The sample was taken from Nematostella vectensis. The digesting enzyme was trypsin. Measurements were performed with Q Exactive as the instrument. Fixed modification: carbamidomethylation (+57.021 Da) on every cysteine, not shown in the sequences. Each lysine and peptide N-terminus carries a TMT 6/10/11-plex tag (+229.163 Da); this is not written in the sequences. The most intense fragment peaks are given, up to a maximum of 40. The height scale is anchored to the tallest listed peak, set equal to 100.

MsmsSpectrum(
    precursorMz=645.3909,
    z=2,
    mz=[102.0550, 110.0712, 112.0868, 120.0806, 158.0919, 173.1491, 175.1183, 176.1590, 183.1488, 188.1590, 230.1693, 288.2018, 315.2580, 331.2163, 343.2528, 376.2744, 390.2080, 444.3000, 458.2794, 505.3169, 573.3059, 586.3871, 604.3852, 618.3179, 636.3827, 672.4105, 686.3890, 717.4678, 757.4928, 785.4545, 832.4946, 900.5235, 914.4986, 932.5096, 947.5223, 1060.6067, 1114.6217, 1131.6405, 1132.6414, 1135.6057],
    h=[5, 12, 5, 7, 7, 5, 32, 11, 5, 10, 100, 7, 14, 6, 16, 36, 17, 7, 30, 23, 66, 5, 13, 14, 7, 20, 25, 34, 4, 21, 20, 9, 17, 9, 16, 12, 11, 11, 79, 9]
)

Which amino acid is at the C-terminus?
It is lysine (K).

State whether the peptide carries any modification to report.
No modifications to list.

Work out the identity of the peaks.
m/z 102.0550: E immonium
m/z 230.1693: intact tag
m/z 315.2580: a1
m/z 343.2528: b1
m/z 376.2744: y1
m/z 458.2794: b2
m/z 505.3169: y2
m/z 573.3059: b3
m/z 604.3852: y3
m/z 636.3827: prec-18(2+)
m/z 686.3890: b4
m/z 717.4678: y4
m/z 785.4545: b5
m/z 832.4946: y5
m/z 914.4986: b6
m/z 947.5223: y6

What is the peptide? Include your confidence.
LDDLVEK
Certainty: confident, 99%

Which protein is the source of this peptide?
Synaptobrevin homolog YKT6 (NEMVEDRAFT_v1g236106, A7SYX4), residues 166 to 172.